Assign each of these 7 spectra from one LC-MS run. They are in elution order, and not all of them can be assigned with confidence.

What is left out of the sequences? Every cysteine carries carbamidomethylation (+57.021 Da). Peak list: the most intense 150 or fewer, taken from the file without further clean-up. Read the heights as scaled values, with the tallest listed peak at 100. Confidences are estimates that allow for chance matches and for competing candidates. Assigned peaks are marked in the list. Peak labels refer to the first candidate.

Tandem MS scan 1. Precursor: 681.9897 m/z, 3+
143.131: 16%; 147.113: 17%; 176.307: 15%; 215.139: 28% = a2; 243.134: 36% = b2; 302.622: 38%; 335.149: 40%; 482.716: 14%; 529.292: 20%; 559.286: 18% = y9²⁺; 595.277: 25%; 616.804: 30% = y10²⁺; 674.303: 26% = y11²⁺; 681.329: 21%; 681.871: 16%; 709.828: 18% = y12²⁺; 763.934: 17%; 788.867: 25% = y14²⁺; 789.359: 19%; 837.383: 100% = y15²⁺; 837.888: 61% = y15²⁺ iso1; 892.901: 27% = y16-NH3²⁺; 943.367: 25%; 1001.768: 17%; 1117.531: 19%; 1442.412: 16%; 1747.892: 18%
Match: LEQPSAADDSVGMWERPR, strong
Source protein: Nephrocystin 3-like N-terminal domain-containing protein (ASPBRDRAFT_162737, A0A1L9U5M6) | Residues: 1945-1962

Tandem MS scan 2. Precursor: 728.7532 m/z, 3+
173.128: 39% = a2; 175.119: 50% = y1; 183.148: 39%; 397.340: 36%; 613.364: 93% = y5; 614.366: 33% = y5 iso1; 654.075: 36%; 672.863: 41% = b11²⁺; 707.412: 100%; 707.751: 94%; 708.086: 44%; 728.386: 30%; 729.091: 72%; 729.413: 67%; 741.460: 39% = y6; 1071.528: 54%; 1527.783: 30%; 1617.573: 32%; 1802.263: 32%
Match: SIVKREELEIM[+15.9949]VKPLLDR, weak

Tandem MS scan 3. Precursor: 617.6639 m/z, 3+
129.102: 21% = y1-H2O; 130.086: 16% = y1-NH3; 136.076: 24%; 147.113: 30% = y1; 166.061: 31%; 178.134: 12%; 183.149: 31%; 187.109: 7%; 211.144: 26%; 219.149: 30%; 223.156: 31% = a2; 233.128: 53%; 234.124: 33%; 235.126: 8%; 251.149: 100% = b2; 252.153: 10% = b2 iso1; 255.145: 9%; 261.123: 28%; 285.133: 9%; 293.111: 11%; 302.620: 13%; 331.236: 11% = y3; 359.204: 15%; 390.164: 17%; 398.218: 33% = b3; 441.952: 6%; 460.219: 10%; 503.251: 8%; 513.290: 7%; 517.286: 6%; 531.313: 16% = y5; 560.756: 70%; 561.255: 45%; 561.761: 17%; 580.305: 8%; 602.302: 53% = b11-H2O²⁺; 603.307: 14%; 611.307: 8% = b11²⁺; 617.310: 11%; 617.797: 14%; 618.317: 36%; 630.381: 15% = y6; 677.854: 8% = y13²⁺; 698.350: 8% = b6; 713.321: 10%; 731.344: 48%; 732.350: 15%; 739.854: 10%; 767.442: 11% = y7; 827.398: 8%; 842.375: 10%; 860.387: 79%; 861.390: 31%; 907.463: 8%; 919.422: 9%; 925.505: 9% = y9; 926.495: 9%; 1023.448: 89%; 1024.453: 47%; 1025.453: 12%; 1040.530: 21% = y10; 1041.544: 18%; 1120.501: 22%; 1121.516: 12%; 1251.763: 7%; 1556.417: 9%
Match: LHFVSNIDGTHVAEALK, very strong
Source protein: Glucose-6-phosphate isomerase (ASPBRDRAFT_43188, A0A1L9UJF7) | Residues: 186-202
Apparently also in the isolation window: LPYEEGWSPR (2+, m/z 617.30): b2 211.144, y3 359.204, b4 503.251, y6 731.344, y7 860.387, y8 1023.448, y9 1120.501

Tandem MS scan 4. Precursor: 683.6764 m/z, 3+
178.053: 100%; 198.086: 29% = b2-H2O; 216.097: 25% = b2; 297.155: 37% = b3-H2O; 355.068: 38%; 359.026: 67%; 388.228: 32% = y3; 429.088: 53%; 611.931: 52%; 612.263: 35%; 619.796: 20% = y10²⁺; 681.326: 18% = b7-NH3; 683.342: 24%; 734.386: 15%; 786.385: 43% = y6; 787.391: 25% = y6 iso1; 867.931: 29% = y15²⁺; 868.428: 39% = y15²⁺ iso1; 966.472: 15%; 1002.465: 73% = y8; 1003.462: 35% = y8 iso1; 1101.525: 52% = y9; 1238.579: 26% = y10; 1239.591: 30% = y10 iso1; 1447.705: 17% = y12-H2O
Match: QSVPATNIHVSEPWDVNR, strong
Source protein: Pyrroline-5-carboxylate reductase (ASPBRDRAFT_196747, A0A1L9UHY9) | Residues: 612-629

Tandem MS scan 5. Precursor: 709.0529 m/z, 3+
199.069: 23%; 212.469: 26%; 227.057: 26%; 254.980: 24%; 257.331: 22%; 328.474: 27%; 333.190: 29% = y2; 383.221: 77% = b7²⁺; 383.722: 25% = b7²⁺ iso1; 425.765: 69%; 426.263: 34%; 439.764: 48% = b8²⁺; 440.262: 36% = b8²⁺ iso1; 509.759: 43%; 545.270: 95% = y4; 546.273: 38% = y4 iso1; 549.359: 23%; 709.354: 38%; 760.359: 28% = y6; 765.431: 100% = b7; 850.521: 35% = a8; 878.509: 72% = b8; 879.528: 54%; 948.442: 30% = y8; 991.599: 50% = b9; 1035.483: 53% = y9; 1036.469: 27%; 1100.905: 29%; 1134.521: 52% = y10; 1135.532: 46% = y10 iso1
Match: IGRPLNNLIVSTSSQPDWK, strong
Source protein: Enoyl reductase (ER) domain-containing protein (ASPBRDRAFT_130124, A0A1L9UDW2) | Residues: 220-238

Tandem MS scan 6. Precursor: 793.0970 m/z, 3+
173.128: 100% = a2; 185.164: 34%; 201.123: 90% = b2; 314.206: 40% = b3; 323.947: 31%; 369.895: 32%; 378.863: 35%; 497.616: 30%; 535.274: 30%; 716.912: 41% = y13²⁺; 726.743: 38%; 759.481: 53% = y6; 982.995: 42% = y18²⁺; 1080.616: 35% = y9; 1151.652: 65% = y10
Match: SILVDNTSDPALAASYPVFLRK, strong
Source protein: Homoserine dehydrogenase (ASPBRDRAFT_38465, A0A1L9UWJ4) | Residues: 89-110

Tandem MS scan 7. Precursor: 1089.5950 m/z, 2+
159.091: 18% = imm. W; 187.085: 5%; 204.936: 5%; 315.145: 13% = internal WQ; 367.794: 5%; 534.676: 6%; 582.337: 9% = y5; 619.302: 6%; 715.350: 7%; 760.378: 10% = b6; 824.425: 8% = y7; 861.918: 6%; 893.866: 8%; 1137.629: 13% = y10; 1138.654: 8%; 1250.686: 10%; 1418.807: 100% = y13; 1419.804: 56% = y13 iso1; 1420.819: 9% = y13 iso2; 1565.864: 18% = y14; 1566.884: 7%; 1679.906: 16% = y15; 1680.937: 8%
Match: LAWQNFPALSILNQPNPVR, strong
Source protein: Stress response protein Rds1 (ASPBRDRAFT_237071, A0A1L9V084) | Residues: 321-339

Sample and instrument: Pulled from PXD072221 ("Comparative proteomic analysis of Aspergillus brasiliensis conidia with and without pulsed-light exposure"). Source species: Aspergillus brasiliensis CBS 101740. Recorded for this sample: strain: CBS 101740; material: conidia; treatment: pulsed light; dose: 1.24 J/cm2. Peptides were produced with trypsin as the protease. For these measurements the instrument was Q Exactive HF.